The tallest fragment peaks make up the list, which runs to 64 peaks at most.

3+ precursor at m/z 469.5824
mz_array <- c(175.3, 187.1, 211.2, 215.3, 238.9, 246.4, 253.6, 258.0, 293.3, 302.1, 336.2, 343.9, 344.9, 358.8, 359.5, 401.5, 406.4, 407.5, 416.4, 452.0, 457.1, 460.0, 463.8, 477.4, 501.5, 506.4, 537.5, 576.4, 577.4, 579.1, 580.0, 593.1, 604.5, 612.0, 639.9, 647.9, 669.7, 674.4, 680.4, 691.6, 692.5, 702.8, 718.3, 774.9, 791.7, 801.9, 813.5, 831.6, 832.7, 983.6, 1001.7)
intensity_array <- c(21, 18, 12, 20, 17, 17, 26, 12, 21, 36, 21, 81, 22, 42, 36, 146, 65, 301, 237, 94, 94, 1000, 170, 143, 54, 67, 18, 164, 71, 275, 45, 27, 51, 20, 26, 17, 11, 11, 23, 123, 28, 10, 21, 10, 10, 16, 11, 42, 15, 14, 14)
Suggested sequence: [+26.0157]-SHRVPLDVAC[+57.0215]AR
ID confidence: 0.85
Alternative assignments: none
Monoisotopic mass: 1405.7249 Da
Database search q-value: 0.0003
From protein: Plectin (PLEC, Q15149)
Taxon: Homo sapiens
Order not fixed by the main ion series: S1-H2, R3-V4, P5-L6, C10-A11
Peaks accounted for: 407.5 -> b3 or b7-H2O^2, 579.1 -> y10^2, 416.4 -> b7^2, 463.8 -> prec-H2O^3, 576.4 -> y5, 477.4 -> y4, 691.6 -> y6, 457.1 -> b8-H2O^2, 577.4 -> y5 iso1, 506.4 -> b4, 406.4 -> y3, 358.8 -> b6^2, 831.6 -> b7, 692.5 -> y6 iso1, 175.3 -> y1, 832.7 -> b7 iso1, 1001.7 -> b9

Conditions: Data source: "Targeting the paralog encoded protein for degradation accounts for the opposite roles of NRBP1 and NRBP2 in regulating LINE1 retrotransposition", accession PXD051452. Source species: Homo sapiens. The proteins had been digested by trypsin. Fragment m/z values are accurate only to about 0.5.